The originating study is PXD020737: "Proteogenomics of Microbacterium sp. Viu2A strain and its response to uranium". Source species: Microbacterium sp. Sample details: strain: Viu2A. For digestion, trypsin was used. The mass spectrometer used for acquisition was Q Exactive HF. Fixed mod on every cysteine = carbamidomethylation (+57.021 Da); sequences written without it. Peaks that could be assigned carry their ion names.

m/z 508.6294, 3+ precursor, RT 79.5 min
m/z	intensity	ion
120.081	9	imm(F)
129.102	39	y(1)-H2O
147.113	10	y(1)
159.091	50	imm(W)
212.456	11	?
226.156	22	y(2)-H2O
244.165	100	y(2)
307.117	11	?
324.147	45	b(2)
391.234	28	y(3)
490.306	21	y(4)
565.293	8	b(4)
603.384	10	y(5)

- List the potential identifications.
  WHLQKDIIVFPK
Confidence: confident